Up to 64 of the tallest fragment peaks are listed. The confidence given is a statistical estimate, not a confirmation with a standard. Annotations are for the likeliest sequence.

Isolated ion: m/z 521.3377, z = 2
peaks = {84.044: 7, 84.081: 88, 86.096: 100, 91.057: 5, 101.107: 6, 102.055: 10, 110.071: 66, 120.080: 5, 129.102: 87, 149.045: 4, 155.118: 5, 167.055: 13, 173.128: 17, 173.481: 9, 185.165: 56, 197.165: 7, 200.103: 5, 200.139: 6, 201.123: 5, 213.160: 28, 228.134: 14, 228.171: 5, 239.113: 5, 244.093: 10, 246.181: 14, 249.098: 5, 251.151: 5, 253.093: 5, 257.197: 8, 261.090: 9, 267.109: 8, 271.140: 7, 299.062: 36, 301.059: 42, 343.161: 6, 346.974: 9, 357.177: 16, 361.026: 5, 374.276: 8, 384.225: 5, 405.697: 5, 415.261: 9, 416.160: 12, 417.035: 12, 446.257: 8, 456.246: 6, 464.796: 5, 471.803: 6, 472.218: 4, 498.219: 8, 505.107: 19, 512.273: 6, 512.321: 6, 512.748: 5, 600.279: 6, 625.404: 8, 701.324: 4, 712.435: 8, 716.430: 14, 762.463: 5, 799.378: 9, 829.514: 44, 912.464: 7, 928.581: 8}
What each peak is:
mz,ion
246.181,y2 +KV
374.276,y3 +K
716.430,y6 +NEV
829.514,y7 +L
415.261,y7^2
928.581,y8 +V
464.796,y8^2
213.160,b2 +IV
228.171,y2-H2O
185.165,a2
343.161,NEV internal
357.177,LNE internal
456.246,VLNE internal
84.044,E-H2O immonium
84.081,K-NH3 immonium
86.096,L/I immonium
101.107,K immonium
102.055,E immonium
Sequence: IVLNEVKKV
Confidence in the match: 99%
Modifications: none; Elemental formula: C48H88N12O13; Mass error: +1.4 ppm; Intensity explained: 44%; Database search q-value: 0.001; Protein: DNA polymerase beta (POLB, P06746); Position in protein: 161-169; Neutral mass: 1040.661 Da
Another precursor seems to contribute: KLAQALHEM/2 at m/z 520.78, with y3 416.160, b5 512.321, y5 600.279, b6 625.404, b7 762.463, y7 799.378, y8 912.464

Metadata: The sample is from Homo sapiens. Sample details: run type: fraction series; strain: SK-N-MC expressing HLA-A*02:01; material: cells; health: Ewing sarcoma; treatment: interferon gamma; dose: 100 IU/mL; time: 24 h; extract: HLA class I peptides (bb7.2 immunoprecipitation); fraction: 6. Digestion: none; peptides measured without protease treatment. These are HCD spectra acquired on Orbitrap Fusion.